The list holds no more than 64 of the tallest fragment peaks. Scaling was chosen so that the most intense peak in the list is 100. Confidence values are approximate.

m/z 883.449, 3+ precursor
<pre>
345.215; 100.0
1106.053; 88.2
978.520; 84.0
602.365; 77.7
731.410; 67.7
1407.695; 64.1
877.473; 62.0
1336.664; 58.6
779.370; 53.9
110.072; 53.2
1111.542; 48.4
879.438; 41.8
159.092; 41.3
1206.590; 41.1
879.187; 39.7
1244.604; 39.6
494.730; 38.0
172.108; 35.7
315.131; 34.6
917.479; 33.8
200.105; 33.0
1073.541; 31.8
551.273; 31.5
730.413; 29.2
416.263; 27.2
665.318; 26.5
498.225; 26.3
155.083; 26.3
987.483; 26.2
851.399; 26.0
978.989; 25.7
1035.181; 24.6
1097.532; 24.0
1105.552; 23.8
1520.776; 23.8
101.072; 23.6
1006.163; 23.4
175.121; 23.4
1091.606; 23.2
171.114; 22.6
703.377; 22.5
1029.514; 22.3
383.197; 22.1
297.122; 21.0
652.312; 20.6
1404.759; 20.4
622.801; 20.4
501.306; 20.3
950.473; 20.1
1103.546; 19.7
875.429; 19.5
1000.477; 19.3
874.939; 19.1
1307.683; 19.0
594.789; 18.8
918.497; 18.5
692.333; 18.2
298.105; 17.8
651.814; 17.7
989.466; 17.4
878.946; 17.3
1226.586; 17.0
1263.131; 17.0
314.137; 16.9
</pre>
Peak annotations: 345.215 y3 +PTK | 501.306 y5 +GV | 730.413 y7 +TQ | 877.473 y8 +F | 978.520 y9 +T | 1091.606 y10 +L | 1307.683 y12 +TD | 1404.759 y13 +P | 989.466 y18 2+ | 171.114 b2 +LG | 1244.604 b12 | 622.801 b12 2+ | 779.370 b15 2+ +PTD | 1226.586 b12-H2O | 314.137 PTD internal | 101.072 Q immonium | 110.072 H immonium
Putative peptide: LGSDGKLHDSFSPTDLTFTQGVPTK
Confidence: 0.90
Alternatives: nothing close
Mods: none; Monoisotopic mass: 2647.3130 Da; Bonds covered: 10 of 24; From protein: Cupredoxin (DEACI_1112, A0A8S0W7A7); Observed mass: 2647.325 Da

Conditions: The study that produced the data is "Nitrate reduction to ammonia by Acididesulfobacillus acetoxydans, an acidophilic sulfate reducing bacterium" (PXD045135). This one is from Acididesulfobacillus acetoxydans. The sample: strain: DSM 29876; material: cells; medium: anoxic basal medium with glycerol and yeast extract; time: mid-exponential phase; treatment: nitrate as electron acceptor (20 mM nitrate). Protease used: trypsin. Mass spectrometer: Orbitrap Exploris 480. Fragmentation method: HCD.